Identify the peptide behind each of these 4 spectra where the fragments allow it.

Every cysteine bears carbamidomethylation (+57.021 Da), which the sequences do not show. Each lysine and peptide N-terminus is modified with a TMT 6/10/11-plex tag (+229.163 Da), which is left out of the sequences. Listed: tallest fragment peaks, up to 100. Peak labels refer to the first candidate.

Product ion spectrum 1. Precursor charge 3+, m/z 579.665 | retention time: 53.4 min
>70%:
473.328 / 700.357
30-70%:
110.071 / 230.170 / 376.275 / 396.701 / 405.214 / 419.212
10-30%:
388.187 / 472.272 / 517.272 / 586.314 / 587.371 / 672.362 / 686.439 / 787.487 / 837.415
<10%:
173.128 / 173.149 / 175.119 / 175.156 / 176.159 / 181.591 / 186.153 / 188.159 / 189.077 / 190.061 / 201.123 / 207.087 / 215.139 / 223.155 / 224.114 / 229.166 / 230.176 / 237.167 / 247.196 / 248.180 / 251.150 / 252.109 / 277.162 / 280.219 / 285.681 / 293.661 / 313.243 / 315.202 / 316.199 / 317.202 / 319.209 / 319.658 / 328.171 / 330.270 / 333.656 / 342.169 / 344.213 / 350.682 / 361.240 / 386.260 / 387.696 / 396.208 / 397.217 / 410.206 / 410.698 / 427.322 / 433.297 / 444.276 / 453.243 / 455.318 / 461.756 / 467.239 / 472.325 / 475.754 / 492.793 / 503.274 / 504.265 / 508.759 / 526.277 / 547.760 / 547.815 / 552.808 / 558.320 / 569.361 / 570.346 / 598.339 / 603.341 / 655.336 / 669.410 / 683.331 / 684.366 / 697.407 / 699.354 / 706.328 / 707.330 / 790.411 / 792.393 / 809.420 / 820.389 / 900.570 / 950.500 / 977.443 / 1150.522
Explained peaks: b4 = 700.357, y2 = 473.328, imm(H) = 110.071, cleaved tag = 230.170, b5^2 = 419.212, y1 = 376.275, b3 = 586.314, y3 = 587.371, y5 = 787.487, b7-H2O^2 = 517.272, a4 = 672.362, y4 = 686.439, b5 = 837.415, b2 = 472.272, b5-NH3^2 = 410.698, b5-NH3 = 820.389, b6^2 = 475.754, a5 = 809.420, b1 = 344.213, b4-NH3 = 683.331, y3-NH3 = 570.346, a3 = 558.320, y6 = 900.570, b7^2 = 526.277, y3-H2O = 569.361, y2^2 = 237.167, internal HL = 251.150, internal NH-CO = 224.114, internal TV-CO = 173.128, a2 = 444.276, internal TV = 201.123, internal LT = 215.139, internal HL-CO = 223.155, b6-NH3^2 = 467.239, internal NH = 252.109, y2-H2O = 455.318, b5-H2O^2 = 410.206, b6 = 950.500, y4-NH3 = 669.410
Top candidate: NQNNHLTVNPK, 99%
Intensity explained: 68%

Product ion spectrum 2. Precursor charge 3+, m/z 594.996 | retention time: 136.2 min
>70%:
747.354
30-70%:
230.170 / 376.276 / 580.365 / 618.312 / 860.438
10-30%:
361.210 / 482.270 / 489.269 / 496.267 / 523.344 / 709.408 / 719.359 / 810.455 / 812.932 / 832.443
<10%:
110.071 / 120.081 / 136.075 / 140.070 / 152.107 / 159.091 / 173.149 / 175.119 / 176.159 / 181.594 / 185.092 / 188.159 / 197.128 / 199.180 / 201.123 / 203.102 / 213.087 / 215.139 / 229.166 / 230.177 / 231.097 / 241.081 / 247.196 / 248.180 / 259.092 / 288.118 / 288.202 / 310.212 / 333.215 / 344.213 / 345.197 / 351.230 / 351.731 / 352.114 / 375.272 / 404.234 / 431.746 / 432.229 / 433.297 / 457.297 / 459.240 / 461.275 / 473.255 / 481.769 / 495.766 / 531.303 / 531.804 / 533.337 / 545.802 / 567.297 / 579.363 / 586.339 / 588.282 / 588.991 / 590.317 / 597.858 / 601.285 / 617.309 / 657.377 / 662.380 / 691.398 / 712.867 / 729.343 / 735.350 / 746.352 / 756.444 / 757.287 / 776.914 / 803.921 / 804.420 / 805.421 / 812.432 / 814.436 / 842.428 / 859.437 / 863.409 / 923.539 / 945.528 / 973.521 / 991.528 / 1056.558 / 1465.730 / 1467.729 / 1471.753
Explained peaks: b4 = 747.354, y3 = 580.365, b5 = 860.438, y1 = 376.276, cleaved tag = 230.170, b3 = 618.312, a4 = 719.359, b2 = 489.269, y2 = 523.344, y4 = 709.408, y5 = 810.455, a5 = 832.443, b1 = 361.210, a3 = 590.317, imm(F) = 120.081, internal TE-CO = 203.102, b6 = 973.521, y4-H2O = 691.398, internal LT-H2O = 197.128, internal TE = 231.097, b7-H2O = 1056.558, internal EE-H2O = 241.081, internal TE-H2O = 213.087, a1 = 333.215, b5-H2O = 842.428, internal TEG = 288.118, internal LT = 215.139, parent-H2O^3 = 588.991, y6 = 923.539, a2 = 461.275, internal EE = 259.092, b4-H2O = 729.343, a6 = 945.528, b3-NH3 = 601.285
Top candidate: MQEELLTEGFK, 99%
Intensity explained: 69%

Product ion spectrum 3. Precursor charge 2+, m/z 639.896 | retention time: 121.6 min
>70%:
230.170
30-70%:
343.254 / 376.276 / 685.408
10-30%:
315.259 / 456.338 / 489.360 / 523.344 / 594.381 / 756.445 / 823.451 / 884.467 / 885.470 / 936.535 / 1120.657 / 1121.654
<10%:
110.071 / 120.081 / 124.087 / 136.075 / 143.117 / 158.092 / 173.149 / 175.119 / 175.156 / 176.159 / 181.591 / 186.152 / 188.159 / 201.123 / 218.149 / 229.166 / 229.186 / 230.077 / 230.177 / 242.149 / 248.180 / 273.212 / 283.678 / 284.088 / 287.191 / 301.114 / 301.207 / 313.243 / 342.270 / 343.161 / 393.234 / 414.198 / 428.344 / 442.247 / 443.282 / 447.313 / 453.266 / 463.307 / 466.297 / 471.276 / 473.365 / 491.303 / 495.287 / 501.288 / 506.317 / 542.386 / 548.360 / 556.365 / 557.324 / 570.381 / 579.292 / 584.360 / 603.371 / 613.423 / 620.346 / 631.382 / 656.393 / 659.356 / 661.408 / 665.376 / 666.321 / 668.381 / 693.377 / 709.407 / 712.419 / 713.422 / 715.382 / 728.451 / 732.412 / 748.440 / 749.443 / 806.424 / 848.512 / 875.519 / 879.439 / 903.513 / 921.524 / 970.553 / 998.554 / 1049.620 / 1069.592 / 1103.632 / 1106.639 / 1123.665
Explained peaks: cleaved tag = 230.170, y1 = 376.276, b4 = 685.408, b1 = 343.254, y3 = 594.381, a1 = 315.259, y2 = 523.344, y6 = 936.535, b5 = 756.445, y5 = 823.451, b2 = 456.338, b3 = 570.381, y4 = 709.407, b6 = 903.513, imm(F) = 120.081, a6 = 875.519, y5-NH3 = 806.424, a2 = 428.344, internal NDA = 301.114, internal LND = 343.161, a5 = 728.451, parent-NH3^2 = 631.382, a3 = 542.386, internal LNDA = 414.198, b4-NH3 = 668.381, y2-NH3 = 506.317, internal ND = 230.077
Top candidate: LLNDAFK, 99%
Intensity explained: 58%
Probable co-eluting peptide: GPSLQGDLAVSGDIK, charge 3, m/z 639.04; its peaks: b3 = 471.276, y2 = 489.360, b4 = 584.360, y4 = 661.408, b5 = 712.419, y5 = 748.440, b7 = 884.467

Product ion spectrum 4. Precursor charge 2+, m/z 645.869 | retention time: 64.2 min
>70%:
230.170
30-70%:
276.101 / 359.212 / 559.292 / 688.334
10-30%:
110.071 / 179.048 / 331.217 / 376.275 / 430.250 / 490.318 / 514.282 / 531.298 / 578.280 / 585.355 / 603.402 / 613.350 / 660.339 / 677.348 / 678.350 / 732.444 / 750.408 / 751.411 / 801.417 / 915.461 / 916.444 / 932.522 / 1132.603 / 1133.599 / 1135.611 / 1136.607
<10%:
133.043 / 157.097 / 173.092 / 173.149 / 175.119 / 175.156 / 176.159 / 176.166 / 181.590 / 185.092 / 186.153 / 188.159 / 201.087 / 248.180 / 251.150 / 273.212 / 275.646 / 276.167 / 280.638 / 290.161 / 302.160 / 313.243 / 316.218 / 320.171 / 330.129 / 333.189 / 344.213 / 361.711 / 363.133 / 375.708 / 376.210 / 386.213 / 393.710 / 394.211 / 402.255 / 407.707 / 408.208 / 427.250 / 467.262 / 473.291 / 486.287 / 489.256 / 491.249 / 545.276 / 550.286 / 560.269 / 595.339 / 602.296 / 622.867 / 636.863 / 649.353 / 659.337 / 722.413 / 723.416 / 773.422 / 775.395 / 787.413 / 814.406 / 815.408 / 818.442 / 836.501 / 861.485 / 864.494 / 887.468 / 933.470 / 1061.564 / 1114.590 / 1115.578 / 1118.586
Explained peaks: cleaved tag = 230.170, b4 = 688.334, b1 = 359.212, b3 = 559.292, y1 = 376.275, a1 = 331.217, a4 = 660.339, y2 = 490.318, y3 = 603.402, b5 = 801.417, b2 = 430.250, y6 = 932.522, a3 = 531.298, b6 = 915.461, y4 = 732.444, a2 = 402.255, y5 = 861.485, y2-NH3 = 473.291, a5 = 773.422, internal AEE = 330.129, parent-H2O^2 = 636.863, a6 = 887.468
Top candidate: EAEELNK, 50%; EAEEINK, 50%
The I/L forms fit the peaks equally well.

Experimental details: Sample: Sus scrofa domesticus. The study compares lung proteomes of control pigs and pigs that breathed hydrogen sulfide, using this as a test case for MS2, SPS-MS3 and real-time-search MS3 acquisition of TMT-labelled peptides. All conditions are pooled in one TMT 11-plex, so each run holds a mix of control and H2S samples and differs only in acquisition method. Recorded for this sample: material: lung tissue; tmt mix: control and hydrogen sulfide inhalation lung samples; fraction: fraction 4. Proteins were subjected to digestion with trypsin. Instrument: Orbitrap Fusion Lumos, HCD.